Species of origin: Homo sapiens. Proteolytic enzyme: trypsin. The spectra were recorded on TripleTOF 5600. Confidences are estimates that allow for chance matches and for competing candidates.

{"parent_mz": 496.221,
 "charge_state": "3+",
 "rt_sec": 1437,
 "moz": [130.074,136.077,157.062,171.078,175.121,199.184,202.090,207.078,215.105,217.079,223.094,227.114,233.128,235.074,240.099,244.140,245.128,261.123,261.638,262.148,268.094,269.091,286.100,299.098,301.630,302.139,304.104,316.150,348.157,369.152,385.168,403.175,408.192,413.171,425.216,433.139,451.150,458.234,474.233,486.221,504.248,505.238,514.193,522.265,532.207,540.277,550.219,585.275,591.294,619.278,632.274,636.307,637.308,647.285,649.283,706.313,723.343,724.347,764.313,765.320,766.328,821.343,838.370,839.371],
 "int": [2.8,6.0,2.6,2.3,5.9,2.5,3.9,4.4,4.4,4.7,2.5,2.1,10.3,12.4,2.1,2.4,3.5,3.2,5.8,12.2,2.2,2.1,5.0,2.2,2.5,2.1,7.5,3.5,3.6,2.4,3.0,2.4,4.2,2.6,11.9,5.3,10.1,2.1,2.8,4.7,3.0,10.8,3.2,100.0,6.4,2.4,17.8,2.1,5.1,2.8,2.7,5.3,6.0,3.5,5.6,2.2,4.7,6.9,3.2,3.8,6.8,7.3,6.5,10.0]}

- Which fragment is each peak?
  y1: 175.121
y2: 262.148
y3: 425.216
y4: 522.265
y4²⁺: 261.638
y5: 636.307
y6: 723.343
y7: 838.370
b2: 235.074
b4: 451.150
b5: 550.219
b6: 649.283
b7: 764.313
y2-H2O: 244.140
y2-NH3: 245.128
y3-NH3: 408.192
y4-H2O: 504.248
y4-NH3: 505.238
y5-NH3: 619.278
y6-NH3: 706.313
y7-NH3: 821.343
b2-CH4SO: 171.078
b3-H2O: 304.104
b4-H2O: 433.139
b5-CH4SO: 486.221
b5-H2O: 532.207
a2: 207.078
internal VD: 215.105
internal SE: 217.079
internal PY-CO: 233.128
internal PY: 261.123
internal VDS: 302.139
internal SEV: 316.150
internal PYS: 348.157
imm. Y: 136.077

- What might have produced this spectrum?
  - M[+15.9949]SSEVVDSNPYSR, very strong, 99%

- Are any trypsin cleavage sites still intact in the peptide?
  Count: 0.

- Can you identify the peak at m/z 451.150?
  m/z 451.150 corresponds to b4, i.e. the first 4 residues (MSSE), charge 1+.

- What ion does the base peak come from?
  For m/z 522.265, the assignment is y4: the last 4 residues (PYSR), charge 1+.

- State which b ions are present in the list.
  b2, b4, b5, b6 and b7.